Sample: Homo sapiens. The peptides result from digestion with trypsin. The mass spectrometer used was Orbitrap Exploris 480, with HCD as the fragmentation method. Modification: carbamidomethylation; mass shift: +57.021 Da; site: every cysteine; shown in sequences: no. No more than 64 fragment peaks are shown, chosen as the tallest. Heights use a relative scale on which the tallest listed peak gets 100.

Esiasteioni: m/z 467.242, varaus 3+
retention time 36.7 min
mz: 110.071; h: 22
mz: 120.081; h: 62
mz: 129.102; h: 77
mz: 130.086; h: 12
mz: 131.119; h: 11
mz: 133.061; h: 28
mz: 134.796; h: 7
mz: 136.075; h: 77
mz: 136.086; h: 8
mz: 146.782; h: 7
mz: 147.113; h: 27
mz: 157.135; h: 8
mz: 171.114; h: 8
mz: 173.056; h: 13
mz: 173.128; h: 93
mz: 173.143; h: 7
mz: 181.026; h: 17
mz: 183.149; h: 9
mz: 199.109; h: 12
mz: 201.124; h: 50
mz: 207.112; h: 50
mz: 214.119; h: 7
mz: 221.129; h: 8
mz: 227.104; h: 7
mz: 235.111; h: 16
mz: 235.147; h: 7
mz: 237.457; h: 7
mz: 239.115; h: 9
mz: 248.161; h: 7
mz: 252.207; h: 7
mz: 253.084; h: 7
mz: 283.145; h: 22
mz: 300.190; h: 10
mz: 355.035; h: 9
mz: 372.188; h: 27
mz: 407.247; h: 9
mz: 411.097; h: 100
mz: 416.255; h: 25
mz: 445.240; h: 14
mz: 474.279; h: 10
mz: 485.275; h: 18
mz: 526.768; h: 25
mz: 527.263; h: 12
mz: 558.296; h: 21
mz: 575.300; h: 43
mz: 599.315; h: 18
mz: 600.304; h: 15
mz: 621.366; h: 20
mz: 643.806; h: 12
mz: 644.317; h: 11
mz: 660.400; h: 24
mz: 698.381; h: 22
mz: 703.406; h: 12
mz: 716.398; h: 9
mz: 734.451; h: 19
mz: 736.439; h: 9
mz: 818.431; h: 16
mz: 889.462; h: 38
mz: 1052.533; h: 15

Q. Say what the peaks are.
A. y1 147.113 | y2 248.161 | y5 575.300 | y6 703.406 | y7 818.431 | y8 889.462 | y8^2 445.240 | y9 1052.533 | y9^2 526.768 | y10^2 600.304 | y11^2 643.806 | b2 201.124 | y1-H2O 129.102 | y1-NH3 130.086 | a2 173.128 | PE-CO internal 199.109 | PE internal 227.104 | F immonium 120.081 | Y immonium 136.075

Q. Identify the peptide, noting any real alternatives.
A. LSFYADKPETTK
ID confidence: 99%
Other contenders: none